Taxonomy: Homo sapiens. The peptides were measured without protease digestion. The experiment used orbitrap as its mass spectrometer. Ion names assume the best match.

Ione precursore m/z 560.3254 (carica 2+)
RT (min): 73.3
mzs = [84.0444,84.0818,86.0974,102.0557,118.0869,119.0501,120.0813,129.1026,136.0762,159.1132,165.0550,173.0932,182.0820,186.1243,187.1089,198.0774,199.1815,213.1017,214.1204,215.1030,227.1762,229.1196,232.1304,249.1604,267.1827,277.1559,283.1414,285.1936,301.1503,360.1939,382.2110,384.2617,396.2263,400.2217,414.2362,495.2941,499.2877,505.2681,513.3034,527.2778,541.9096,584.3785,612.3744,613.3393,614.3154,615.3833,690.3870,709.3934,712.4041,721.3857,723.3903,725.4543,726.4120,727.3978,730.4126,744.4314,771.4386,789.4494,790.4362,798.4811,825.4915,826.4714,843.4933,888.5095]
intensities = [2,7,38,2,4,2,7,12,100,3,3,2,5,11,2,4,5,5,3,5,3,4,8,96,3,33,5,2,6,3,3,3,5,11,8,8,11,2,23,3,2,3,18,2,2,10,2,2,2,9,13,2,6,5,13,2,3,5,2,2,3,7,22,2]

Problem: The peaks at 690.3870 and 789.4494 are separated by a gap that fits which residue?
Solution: The residue mass of valine (V) is 99.0684, which matches the gap of 99.0624.

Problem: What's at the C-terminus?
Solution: That is valine (V).

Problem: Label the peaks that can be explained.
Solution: {"Imm-K-NH3": 84.0818, "Imm-L/I": 86.0974, "y1": 118.0869, "Imm-Y": 136.0762, "int. GK": 186.1243, "int. LL-CO": 199.1815, "y2-H2O": 214.1204, "y2-NH3": 215.1030, "int. LL": 227.1762, "int. LD": 229.1196, "y2": 232.1304, "a2": 249.1604, "b2": 277.1559, "int. GKV": 285.1936, "int. DGK": 301.1503, "int. GKVV": 384.2617, "int. DGKV": 400.2217, "int. LDGK": 414.2362, "b4": 505.2681, "y6": 615.3833, "b6": 690.3870, "y7-H2O": 712.4041, "y7": 730.4126, "b7-H2O": 771.4386, "b7": 789.4494, "y8-H2O": 825.4915, "y8-NH3": 826.4714, "y8": 843.4933}

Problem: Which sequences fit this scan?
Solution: YLLDGKVVNV
Confidence: almost certain, 99%
Could also be: none